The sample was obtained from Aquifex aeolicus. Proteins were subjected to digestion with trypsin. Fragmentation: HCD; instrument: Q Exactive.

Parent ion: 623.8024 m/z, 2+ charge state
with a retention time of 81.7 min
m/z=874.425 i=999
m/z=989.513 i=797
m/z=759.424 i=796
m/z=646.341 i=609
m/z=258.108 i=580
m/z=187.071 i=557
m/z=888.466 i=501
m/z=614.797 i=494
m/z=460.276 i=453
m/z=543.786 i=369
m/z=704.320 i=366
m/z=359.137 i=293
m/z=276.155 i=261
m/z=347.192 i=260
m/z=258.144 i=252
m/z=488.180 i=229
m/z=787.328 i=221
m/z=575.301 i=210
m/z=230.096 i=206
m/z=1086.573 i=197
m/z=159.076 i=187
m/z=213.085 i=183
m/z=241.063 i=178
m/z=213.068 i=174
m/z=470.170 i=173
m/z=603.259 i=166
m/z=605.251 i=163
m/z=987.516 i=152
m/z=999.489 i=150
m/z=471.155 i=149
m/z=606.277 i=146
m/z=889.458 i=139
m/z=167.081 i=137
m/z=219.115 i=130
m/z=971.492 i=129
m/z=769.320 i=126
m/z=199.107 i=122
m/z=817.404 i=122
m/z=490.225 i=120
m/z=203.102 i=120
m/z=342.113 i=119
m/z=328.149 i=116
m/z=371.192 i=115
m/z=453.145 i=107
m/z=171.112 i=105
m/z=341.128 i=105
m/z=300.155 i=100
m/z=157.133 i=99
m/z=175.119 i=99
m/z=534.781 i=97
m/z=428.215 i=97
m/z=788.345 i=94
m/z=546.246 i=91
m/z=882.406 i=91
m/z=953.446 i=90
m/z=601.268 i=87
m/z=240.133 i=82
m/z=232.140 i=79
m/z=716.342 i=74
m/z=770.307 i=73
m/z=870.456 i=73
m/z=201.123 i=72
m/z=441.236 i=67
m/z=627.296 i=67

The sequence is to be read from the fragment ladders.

The precursor sits at m/z 623.8024 with charge 2+, so the neutral mass is 1245.590 Da.

y ladder, starting at 19.018 for water plus a proton, read from the C-terminus:
y2 276.155: +257.137 = a gap that may be E + K, or R + T (this step gives no order)
y3 347.192: +71.037 = A
y4 460.276: +113.084 = L/I
y5 575.301: +115.025 = D
y6 646.341: +71.040 = A
y7 759.424: +113.083 = L/I
y8 888.466: +129.042 = E
y9 989.513: +101.047 = T
y10 1086.573: +97.060 = P
MH+ exceeds the last y ion by 160.02, corresponding to C(+57.02)

Stepping through the b ions from the N-terminus, beginning from a proton (1.007):
b? 359.137: +358.130 = unidentified residues
b? 488.180: +129.043 = E
b? 601.268: +113.088 = L/I
b? 787.328: +186.060 = a gap that may be W, or A + D, or E + G (this step gives no order)

Sequence with mass gaps: C(+57.02)PTELADLA[257.137]. Each L may be isoleucine.

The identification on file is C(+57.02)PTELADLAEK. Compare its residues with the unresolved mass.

EK accounts for the 257.137 gap (calc. 257.138).
Its calculated mass is 1245.591 Da, and the precursor gives 1245.590.

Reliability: 99%
Annotated peaks:
- 276.155: y2 +EK
- 347.192: y3 +A
- 460.276: y4 +L
- 575.301: y5 +D
- 646.341: y6 +A
- 759.424: y7 +L
- 888.466: y8 +E
- 989.513: y9 +T
- 1086.573: y10 +P
- 543.786: y10++
- 359.137: b3 +C(+57.02)PT
- 488.180: b4 +E
- 601.268: b5 +L
- 787.328: b7 +AD
- 258.144: y2-H2O
- 870.456: y8-H2O
- 534.781: y10-H2O++
- 341.128: b3-H2O
- 470.170: b4-H2O
- 769.320: b7-H2O
- 882.406: b8-H2O
- 953.446: b9-H2O
- 230.096: a2
- 614.797: prec-H2O++
- 159.076: internal-AD-CO
- 171.112: internal-PT-CO
- 187.071: internal-AD
- 199.107: internal-PT
- 300.155: internal-LAD
- 328.149: internal-PTE
- 371.192: internal-ADLA
- 441.236: internal-PTEL
- 627.296: internal-PTELAD